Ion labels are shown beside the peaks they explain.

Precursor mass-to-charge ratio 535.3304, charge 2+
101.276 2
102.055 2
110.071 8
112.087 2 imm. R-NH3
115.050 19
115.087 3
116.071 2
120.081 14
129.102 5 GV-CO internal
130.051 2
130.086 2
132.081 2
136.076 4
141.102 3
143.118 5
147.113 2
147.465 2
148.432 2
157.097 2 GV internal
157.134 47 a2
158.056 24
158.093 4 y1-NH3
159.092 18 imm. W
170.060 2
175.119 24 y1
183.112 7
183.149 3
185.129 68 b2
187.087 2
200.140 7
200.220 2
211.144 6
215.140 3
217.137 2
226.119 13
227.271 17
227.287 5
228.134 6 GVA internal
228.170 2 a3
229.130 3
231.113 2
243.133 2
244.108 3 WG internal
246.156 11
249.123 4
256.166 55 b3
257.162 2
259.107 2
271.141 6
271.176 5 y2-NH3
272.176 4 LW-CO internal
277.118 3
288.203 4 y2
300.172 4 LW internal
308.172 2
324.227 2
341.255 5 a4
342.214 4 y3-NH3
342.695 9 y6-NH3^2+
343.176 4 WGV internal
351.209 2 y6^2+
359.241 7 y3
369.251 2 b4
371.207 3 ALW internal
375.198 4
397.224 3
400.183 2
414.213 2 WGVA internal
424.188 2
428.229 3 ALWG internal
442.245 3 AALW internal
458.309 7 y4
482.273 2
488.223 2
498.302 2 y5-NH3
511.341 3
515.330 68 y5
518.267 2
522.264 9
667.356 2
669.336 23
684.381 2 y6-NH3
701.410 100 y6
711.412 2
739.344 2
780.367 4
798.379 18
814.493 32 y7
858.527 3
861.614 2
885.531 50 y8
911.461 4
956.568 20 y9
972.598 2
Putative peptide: LAALWGVALR
Confidence: almost certain
Other contenders: none
Elemental formula: C51H84N14O11
Calculated mass: 1068.6444 Da
Mass error: +1.7 ppm
Bonds covered: 9 of 9
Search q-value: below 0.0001
Stretches of unproven order: none

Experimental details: Cleavage enzyme: trypsin. Fragmentation: HCD.